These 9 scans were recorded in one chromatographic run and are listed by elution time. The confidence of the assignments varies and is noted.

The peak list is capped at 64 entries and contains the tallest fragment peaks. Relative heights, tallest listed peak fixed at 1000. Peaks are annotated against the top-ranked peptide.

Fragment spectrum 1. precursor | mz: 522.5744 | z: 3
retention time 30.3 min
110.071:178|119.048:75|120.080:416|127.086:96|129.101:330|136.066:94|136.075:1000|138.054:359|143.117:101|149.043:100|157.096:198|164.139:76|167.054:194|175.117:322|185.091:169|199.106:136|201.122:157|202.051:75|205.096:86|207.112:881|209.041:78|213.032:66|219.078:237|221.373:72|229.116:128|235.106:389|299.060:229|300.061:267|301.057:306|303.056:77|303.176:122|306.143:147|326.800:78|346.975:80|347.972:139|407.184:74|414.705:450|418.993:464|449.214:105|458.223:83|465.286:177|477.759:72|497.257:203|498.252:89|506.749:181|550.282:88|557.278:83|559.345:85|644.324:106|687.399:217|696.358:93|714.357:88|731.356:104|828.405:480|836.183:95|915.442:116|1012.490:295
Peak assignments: {"136.075": "Y immonium", "207.112": "a2", "828.405": "y7", "414.705": "y7++", "120.080": "F immonium", "235.106": "b2", "175.117": "y1", "1012.490": "y9", "219.078": "internal AM(+15.99)", "497.257": "y4", "157.096": "internal PS-CO", "506.749": "y9++", "110.071": "H immonium", "185.091": "internal PS", "306.143": "b3", "199.106": "internal TP", "303.176": "y2", "915.442": "y8", "644.324": "y5", "449.214": "y8-H2O++", "731.356": "y6", "205.096": "internal FG", "458.223": "y8++", "557.278": "y10++"}
Best hit: AYAM(+15.99)TPSPSFGHQR
Confidence: 99%

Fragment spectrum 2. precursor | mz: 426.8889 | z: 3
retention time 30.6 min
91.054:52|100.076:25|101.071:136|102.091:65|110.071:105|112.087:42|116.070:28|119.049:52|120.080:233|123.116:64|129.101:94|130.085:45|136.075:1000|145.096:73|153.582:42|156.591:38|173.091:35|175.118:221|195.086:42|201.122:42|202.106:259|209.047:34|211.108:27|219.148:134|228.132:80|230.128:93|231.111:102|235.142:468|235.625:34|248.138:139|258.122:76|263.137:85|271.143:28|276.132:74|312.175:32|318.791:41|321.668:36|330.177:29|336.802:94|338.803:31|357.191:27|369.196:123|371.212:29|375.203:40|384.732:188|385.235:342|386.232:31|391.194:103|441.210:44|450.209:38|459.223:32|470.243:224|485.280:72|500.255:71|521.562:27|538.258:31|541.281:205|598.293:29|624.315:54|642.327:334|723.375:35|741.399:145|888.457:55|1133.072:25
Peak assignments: {"136.075": "Y immonium", "235.142": "a2", "642.327": "y6", "120.080": "F immonium", "470.243": "y4", "175.118": "y1", "541.281": "y5", "741.399": "y7", "248.138": "internal QF-CO", "101.071": "Q immonium", "369.196": "y3", "110.071": "H immonium", "391.194": "b3", "263.137": "b2", "228.132": "internal VQ", "276.132": "internal QF", "145.096": "internal TA-CO", "500.255": "y9-NH3++", "888.457": "y8", "624.315": "y6-H2O", "112.087": "R-NH3 immonium", "201.122": "internal VT", "195.086": "internal GH", "156.591": "y2++", "321.668": "y6++", "173.091": "internal TA", "235.625": "y4++", "312.175": "y2", "538.258": "b4", "271.143": "y5++"}
Best hit: YVQFVTATGHR
Confidence: 99%

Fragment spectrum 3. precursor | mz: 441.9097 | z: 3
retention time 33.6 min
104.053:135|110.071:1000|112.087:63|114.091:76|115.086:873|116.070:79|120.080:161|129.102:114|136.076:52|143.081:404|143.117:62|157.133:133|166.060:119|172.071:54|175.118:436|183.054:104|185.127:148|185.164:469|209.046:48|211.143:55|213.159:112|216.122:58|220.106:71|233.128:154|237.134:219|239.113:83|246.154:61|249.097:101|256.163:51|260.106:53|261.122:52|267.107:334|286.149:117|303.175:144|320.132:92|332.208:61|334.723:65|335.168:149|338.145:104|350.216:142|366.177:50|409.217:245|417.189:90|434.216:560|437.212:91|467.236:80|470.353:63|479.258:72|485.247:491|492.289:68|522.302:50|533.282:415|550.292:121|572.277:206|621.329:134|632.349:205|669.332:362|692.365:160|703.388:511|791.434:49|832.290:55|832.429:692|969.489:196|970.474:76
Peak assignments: {"110.071": "H immonium", "115.086": "a2", "832.429": "y7", "434.216": "y3", "703.388": "y6", "485.247": "y8++", "185.164": "internal LV-CO", "175.118": "y1", "533.282": "y4", "143.081": "b2", "267.107": "internal HE", "237.134": "internal VH", "632.349": "y5", "969.489": "y8", "692.365": "b7", "185.127": "internal AL", "303.175": "y2", "350.216": "internal LVH", "104.053": "M immonium", "621.329": "b6", "157.133": "internal AL-CO", "286.149": "y2-NH3", "213.159": "internal LV", "338.145": "internal HEA", "249.097": "internal HE-H2O", "320.132": "internal HEA-H2O", "437.212": "internal VHEA", "417.189": "y3-NH3", "239.113": "internal HE-CO", "479.258": "internal LVHE", "492.289": "b5", "112.087": "R-NH3 immonium", "260.106": "internal MQ", "256.163": "b3", "366.177": "internal VHE", "791.434": "b8"}
Best hit: AALVHEAVVMQR
Confidence: 99%

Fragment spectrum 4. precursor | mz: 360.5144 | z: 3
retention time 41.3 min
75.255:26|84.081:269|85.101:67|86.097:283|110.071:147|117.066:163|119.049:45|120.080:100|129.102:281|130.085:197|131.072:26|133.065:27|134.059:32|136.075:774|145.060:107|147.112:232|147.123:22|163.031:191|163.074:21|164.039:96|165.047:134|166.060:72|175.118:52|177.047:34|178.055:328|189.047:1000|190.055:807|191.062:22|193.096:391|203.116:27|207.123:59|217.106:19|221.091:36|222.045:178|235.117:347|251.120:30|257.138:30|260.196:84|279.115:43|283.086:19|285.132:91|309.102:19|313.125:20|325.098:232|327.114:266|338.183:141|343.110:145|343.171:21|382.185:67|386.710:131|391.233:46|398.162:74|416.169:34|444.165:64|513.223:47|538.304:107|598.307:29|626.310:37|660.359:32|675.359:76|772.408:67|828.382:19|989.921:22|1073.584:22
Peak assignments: {"136.075": "Y immonium", "86.097": "L/I immonium", "129.102": "y1-H2O", "84.081": "K-NH3 immonium", "147.112": "y1", "130.085": "y1-NH3", "117.066": "a2", "110.071": "H immonium", "338.183": "y5++", "386.710": "y6++", "145.060": "b2", "538.304": "y4", "120.080": "F immonium", "260.196": "y2", "675.359": "y5", "772.408": "y6", "382.185": "internal PHF", "513.223": "internal PHFM", "391.233": "y3", "626.310": "internal PHFML"}
Best hit: SGYPHFMLK
Confidence: 99%

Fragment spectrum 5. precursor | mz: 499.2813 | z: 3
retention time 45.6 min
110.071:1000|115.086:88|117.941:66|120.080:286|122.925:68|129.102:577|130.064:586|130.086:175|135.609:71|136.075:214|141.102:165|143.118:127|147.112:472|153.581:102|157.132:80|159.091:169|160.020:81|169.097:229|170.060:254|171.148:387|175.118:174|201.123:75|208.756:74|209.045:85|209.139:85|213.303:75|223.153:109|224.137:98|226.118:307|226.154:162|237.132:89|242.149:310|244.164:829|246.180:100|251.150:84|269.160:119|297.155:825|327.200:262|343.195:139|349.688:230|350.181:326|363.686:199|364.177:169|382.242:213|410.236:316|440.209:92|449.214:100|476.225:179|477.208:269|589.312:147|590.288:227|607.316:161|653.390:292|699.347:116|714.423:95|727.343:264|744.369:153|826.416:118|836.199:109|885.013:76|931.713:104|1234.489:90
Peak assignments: {"110.071": "H immonium", "244.164": "y2", "297.155": "internal PAGA", "129.102": "y1-H2O", "147.112": "y1", "410.236": "internal PAGAI", "242.149": "internal GAI", "226.118": "internal PAG", "653.390": "y7", "477.208": "b4-NH3", "727.343": "b6-NH3", "327.200": "y7++", "590.288": "b5-NH3", "363.686": "b6-H2O++", "476.225": "b4-H2O", "130.086": "y1-NH3", "364.177": "b6-NH3++", "226.154": "y2-H2O", "607.316": "b5", "744.369": "b6", "589.312": "b5-H2O", "826.416": "b7-NH3"}
Best hit: QDLHIHVPAGAIPK
Confidence: 90%

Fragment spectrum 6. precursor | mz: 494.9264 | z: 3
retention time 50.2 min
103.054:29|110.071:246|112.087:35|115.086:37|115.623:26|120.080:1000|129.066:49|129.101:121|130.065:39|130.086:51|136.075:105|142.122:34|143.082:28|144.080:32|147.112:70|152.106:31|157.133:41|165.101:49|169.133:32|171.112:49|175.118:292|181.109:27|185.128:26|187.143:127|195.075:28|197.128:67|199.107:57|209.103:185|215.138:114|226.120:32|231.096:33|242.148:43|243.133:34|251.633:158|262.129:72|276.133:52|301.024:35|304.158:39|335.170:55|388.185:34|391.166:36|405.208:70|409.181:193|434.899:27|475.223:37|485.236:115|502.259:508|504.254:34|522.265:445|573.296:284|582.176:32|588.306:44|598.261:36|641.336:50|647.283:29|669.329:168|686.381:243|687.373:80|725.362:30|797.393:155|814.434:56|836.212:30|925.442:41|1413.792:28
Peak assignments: {"120.080": "F immonium", "502.259": "y4", "522.265": "b5", "175.118": "y1", "573.296": "y5", "110.071": "H immonium", "686.381": "y6", "409.181": "b4", "209.103": "b2", "669.329": "b6", "251.633": "y4++", "797.393": "b7", "485.236": "y4-NH3", "215.138": "internal EL-CO", "262.129": "b3-H2O", "405.208": "y3", "199.107": "internal PT", "814.434": "y7", "335.170": "b6++", "276.133": "internal FQ", "641.336": "a6", "171.112": "internal PT-CO", "242.148": "internal QL", "157.133": "internal LA-CO", "304.158": "y2", "115.086": "internal AA-CO", "391.166": "b4-H2O", "112.087": "R-NH3 immonium", "388.185": "y3-NH3", "504.254": "b5-H2O", "243.133": "internal EL", "231.096": "internal TE", "143.082": "internal AA", "181.109": "a2", "185.128": "internal LA"}
Best hit: HAAELFQLAPTER
Confidence: 99%

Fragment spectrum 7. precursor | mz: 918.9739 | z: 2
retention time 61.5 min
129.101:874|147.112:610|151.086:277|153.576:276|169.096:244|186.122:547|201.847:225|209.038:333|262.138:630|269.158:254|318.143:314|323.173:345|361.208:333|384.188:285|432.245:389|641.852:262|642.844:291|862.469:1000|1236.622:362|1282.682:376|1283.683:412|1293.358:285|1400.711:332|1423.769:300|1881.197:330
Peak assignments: {"862.469": "y8", "129.101": "y1-H2O", "262.138": "y2", "147.112": "y1", "186.122": "b2", "432.245": "y4", "361.208": "y3", "318.143": "internal PYG", "269.158": "b3-H2O", "169.096": "b2-NH3"}
Best hit: GKTEGQLNFPYGIAVDK
Confidence: 90%

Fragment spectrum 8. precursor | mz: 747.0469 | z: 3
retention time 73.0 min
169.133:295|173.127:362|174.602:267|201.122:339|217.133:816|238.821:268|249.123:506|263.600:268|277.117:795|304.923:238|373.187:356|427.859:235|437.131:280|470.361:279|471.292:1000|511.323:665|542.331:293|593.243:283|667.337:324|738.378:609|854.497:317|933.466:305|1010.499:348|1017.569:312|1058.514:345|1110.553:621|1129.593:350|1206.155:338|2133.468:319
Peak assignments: {"1110.553": "y10", "738.378": "y7", "373.187": "internal PFQ", "1129.593": "b10", "201.122": "y2-NH3", "667.337": "y6", "933.466": "b8"}
Best hit: GDKLYQIDPVPFQAAYQSAK
Confidence: 60%

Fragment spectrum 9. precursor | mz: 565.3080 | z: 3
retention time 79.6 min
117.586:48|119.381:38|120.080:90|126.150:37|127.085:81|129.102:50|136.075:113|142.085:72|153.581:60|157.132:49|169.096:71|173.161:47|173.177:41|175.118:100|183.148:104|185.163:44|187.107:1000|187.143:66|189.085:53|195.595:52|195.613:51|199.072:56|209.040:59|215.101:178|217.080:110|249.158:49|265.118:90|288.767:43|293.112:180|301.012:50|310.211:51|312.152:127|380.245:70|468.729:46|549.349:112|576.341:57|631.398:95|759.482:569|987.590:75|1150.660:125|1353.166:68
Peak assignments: {"187.107": "a2", "759.482": "y6", "293.112": "internal YE", "215.101": "b2", "1150.660": "y9", "136.075": "Y immonium", "549.349": "y4", "217.080": "internal DT", "265.118": "internal YE-CO", "120.080": "F immonium", "987.590": "y8", "380.245": "y6++", "199.072": "internal DT-H2O", "189.085": "internal DT-CO", "310.211": "internal VPI", "129.102": "y1-H2O"}
Best hit: DVDTIYEVPIVFRK
Confidence: 90%

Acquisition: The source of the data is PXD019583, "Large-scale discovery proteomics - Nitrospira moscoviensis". The biological material was derived from Nitrospira moscoviensis. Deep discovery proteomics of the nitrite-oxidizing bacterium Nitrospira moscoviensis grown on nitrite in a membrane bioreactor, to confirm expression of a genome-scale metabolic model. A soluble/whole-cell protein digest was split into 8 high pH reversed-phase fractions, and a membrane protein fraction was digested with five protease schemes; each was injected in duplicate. Experimental condition: run type: fraction series; strain: M-1; genome: NZ_CP011801.1; material: cells; medium: NOB mineral salts medium with nitrite; setting: membrane bioreactor, steady state; extract: soluble protein fraction, high pH reversed-phase fractionated; fraction: high pH fraction 5. Proteins were proteolysed with trypsin. Acquisition was done on Q Exactive.